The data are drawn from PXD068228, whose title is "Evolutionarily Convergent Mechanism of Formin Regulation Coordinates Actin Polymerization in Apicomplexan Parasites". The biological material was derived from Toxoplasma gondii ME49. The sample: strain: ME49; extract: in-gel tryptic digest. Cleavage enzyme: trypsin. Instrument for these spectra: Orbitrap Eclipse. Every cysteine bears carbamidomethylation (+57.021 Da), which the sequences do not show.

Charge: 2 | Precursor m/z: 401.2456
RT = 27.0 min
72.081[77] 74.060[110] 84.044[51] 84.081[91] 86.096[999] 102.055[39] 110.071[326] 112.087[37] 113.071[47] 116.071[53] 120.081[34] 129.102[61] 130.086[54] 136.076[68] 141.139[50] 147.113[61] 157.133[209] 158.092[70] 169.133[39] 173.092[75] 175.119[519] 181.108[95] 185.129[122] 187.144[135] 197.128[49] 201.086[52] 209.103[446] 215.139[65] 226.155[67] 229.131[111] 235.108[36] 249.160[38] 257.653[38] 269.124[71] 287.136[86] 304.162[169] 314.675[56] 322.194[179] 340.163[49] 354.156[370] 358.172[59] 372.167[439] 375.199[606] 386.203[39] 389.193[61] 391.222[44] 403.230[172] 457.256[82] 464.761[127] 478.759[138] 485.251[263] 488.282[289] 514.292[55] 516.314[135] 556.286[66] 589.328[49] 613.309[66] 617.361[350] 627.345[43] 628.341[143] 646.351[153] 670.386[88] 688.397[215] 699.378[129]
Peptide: LATLVER (confidence 0.99)
Modified residues: none
Molecular formula: C35H64N10O11
Calculated mass: 800.4756 Da
Precursor mass error: +1.3 ppm
Stretches of unproven order: none
Fragment assignments: imm(V) (72.081); imm(T) (74.060); imm(E-H2O) (84.044); imm(L/I) (86.096); imm(E) (102.055); imm(R-NH3) (112.087); a2 (157.133); y1-NH3 (158.092); y1 (175.119); b2 (185.129); y2-NH3 (287.136); y2 (304.162); y3-NH3 (386.203); y3 (403.230); y4 (516.314); y5 (617.361); y6-H2O (670.386); y6 (688.397)
Probably co-isolated: HAYIAGTLAER, 3+, precursor 401.21. Ions: b2 (209.103); b3 (372.167); y3 (375.199); b4 (485.251); y4 (488.282); b5 (556.286); y5 (589.328); b6 (613.309); y6 (646.351)